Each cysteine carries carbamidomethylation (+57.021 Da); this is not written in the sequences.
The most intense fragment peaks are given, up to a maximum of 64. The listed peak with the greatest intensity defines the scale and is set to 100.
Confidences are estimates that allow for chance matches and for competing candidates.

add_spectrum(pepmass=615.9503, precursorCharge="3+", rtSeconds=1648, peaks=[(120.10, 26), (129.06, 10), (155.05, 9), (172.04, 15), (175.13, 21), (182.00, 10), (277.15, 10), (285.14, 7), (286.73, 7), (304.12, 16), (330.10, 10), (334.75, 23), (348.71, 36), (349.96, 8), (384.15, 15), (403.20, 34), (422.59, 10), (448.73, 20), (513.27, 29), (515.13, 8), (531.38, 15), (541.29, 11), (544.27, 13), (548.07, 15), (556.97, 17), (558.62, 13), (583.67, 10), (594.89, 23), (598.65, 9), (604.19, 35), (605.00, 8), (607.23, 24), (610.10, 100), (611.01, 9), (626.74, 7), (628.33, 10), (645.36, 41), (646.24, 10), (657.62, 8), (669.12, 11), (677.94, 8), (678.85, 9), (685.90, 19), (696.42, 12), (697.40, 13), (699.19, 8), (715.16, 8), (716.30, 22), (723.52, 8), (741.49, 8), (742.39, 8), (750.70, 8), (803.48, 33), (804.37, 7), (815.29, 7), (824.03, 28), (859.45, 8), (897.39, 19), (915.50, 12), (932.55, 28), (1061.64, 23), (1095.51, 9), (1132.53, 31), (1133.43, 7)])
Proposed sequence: QAFETHAEESANQVER
Chance of being right: 99%
Chemical formula: C76H116N24O30
Calculated mass: 1844.8289 Da
Precursor error: +0.1 ppm
Matched intensity: 59%
Bond coverage: 12 of 15
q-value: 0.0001
Observed mass: 1844.829 Da
Peak labels: 120.10 imm(F), 172.04 a2, 175.13 y1, 304.12 y2, 330.10 b3-NH3, 403.20 y3, 448.73 b8-H2O^2, 513.27 y4-H2O or b9-H2O^2, 531.38 y4 or y9^2, 556.97 b10-H2O^2, 610.10 precursor-H2O^3, 628.33 y5-NH3, 645.36 y5, 646.24 y5 isotope, 685.90 y12^2, 696.42 b6-H2O, 697.40 b6-NH3, 716.30 y6, 741.49 y13-H2O^2, 803.48 y7, 804.37 y7 isotope, 824.03 y14^2, 859.45 y15^2, 897.39 b8-NH3, 932.55 y8, 1061.64 y9, 1132.53 y10, 1133.43 y10 isotope

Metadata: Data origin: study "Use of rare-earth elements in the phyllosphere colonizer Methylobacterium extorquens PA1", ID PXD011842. Sample species: Methylorubrum extorquens PA1. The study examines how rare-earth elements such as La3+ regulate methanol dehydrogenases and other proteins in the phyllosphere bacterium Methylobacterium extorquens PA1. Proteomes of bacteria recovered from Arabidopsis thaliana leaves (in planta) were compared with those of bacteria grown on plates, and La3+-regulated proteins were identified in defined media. Sample conditions: strain: PA1; material: bacterial cells; setting: in planta (Arabidopsis thaliana phyllosphere). Protein digestion was performed with trypsin. Run on Orbitrap Fusion, fragmented with HCD. Low-resolution MS/MS; allow 0.5 m/z on fragment masses.